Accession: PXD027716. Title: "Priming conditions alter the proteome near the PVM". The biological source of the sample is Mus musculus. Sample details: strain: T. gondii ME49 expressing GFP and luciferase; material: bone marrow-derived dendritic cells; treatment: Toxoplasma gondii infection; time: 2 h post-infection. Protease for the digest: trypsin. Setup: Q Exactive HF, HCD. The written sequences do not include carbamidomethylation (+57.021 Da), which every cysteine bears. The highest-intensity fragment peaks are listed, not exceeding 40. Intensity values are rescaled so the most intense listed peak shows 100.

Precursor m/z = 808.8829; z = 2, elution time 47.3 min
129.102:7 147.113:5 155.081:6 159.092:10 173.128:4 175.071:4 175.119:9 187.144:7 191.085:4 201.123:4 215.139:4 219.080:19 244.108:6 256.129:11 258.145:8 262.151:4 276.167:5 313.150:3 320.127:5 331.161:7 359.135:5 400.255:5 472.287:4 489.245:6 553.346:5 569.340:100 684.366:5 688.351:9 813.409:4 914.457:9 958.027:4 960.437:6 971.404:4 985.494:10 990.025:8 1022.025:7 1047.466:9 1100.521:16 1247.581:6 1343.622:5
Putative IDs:
1. SSVGWDATEDPPLSR [0.99]
Modified residues: none | Molecular formula: C69H105N19O26 | Monoisotopic mass: 1615.7478 Da | Precursor error: +2.1 ppm | Protein match: Rho GTPase-activating protein 25 (Arhgap25, Q8BYW1) | Protein positions: 379-393 | Taxon: Mus musculus | Observed mass: 1615.751 Da | Stretches of unproven order: P12-L13
Identified fragments: 159.092 [imm(W)] | 173.128 [internal LS-CO] | 175.071 [b2+] | 175.119 [y1+] | 201.123 [internal LS] | 244.108 [internal GW] | 256.129 [b3-H2O+] | 262.151 [y2+] | 313.150 [b4-H2O+] | 331.161 [b4+] | 359.135 [internal GWD] | 472.287 [y4+] | 569.340 [y5+] | 684.366 [y6+] | 813.409 [y7+] | 914.457 [y8+] | 985.494 [y9+] | 1100.521 [y10+] | 1343.622 [y12+]